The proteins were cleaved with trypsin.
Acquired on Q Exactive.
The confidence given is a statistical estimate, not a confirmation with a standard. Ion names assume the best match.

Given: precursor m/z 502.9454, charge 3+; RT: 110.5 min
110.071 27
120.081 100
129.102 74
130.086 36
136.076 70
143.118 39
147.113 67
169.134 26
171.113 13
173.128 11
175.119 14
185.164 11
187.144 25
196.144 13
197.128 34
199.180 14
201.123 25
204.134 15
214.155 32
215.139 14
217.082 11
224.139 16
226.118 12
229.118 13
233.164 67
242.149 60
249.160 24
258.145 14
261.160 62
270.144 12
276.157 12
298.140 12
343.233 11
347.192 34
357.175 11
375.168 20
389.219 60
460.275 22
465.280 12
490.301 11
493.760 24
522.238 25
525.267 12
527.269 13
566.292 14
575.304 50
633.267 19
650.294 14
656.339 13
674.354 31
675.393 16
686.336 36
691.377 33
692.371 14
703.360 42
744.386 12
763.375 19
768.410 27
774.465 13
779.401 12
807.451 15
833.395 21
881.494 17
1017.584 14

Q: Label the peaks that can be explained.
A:
- 147.113: y1 +K
- 276.157: y2 +E
- 347.192: y3 +A
- 460.275: y4 +I
- 575.304: y5 +D
- 703.360: y6 +Q
- 343.233: b3 +KTI
- 490.301: b4 +F
- 691.377: b6 +SN
- 129.102: y1-H2O
- 130.086: y1-NH3
- 258.145: y2-H2O
- 686.336: y6-NH3
- 674.354: b6-NH3
- 357.175: IQD internal
- 120.081: imm. F

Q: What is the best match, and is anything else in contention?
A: KTIFSNIQDIAEK
Probability: 0.99

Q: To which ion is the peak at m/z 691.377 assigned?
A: It is b6 at m/z 691.377: the first 6 residues (KTIFSN), charge 1+.

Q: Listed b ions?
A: b3, b4 and b6.

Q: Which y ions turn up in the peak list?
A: y1, y2, y3, y4, y5 and y6.